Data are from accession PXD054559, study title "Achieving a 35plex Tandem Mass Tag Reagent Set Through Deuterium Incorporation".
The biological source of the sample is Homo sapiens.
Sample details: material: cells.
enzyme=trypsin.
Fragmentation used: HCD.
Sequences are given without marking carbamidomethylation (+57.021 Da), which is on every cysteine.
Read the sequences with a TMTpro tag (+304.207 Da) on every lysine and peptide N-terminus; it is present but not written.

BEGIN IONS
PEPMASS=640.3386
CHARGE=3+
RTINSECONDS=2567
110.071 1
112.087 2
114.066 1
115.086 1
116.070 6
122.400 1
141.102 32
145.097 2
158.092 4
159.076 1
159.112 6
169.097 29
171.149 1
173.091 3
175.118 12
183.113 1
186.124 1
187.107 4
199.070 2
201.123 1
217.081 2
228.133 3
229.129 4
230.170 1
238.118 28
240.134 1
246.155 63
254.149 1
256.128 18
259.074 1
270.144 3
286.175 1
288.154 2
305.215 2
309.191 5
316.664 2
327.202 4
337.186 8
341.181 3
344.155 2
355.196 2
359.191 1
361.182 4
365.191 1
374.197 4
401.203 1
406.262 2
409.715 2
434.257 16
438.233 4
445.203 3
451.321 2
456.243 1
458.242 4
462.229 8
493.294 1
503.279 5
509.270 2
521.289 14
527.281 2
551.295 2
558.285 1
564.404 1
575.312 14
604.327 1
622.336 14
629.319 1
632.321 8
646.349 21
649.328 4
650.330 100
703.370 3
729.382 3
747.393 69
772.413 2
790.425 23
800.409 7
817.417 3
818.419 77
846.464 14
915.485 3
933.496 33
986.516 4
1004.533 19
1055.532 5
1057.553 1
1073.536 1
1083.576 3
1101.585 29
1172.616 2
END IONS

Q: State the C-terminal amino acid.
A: R, arginine.

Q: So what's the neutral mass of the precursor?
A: 1917.994 Da; that is (m/z − 1.00728) times 3.

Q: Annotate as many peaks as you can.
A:
* 175.12 = y1 +R
* 246.16 = y2 +A
* 361.18 = y3 +D
* 462.23 = y4 +T
* 575.31 = y5 +L
* 646.35 = y6 +A
* 846.46 = y8 +VT
* 933.50 = y9 +S
* 1004.53 = y10 +A
* 1101.59 = y11 +P
* 551.30 = y11++
* 434.26 = b1 +E
* 521.29 = b2 +S
* 650.33 = b3 +E
* 818.42 = b5 +PA
* 986.52 = b7 +PA
* 1073.54 = b8 +S
* 1172.62 = b9 +V
* 158.09 = y1-NH3
* 229.13 = y2-NH3
* 344.16 = y3-NH3
* 445.20 = y4-NH3
* 558.29 = y5-NH3
* 629.32 = y6-NH3
* 458.24 = y9-H2O++
* 1083.58 = y11-H2O
* 503.28 = b2-H2O
* 632.32 = b3-H2O
* 800.41 = b5-H2O
* 1055.53 = b8-H2O
* 406.26 = a1
* 493.29 = a2
* 622.34 = a3
* 790.43 = a5
* 141.10 = int PA-CO
* 145.10 = int TA-CO
* 159.08 = int AS
* 159.11 = int SV-CO
* 169.10 = int PA
* 173.09 = int TA
* 183.11 = int VT-H2O
* 187.11 = int SV
* 199.07 = int SE-H2O
* 201.12 = int VT
* 217.08 = int SE
* 238.12 = int PAS-H2O
* 240.13 = int APA
* 256.13 = int PAS
* 270.14 = int SVT-H2O
* 286.18 = int TAL
* 288.15 = int SVT
* 337.19 = int PAPA
* 355.20 = int PASV
* 359.19 = int ASVT
* 401.20 = int ALTD
* 456.24 = int PASVT
* 527.28 = int PASVTA
* 112.09 = imm. R-NH3
* 305.22 = intact tag

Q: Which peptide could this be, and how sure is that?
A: ESEPAPASVTALTDAR, probability 0.99

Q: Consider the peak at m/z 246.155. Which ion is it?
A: m/z 246.155 corresponds to y2, i.e. the last 2 residues (AR), charge 1+.

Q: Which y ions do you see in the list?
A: y1, y2, y3, y4, y5, y6, y8, y9, y10 and y11.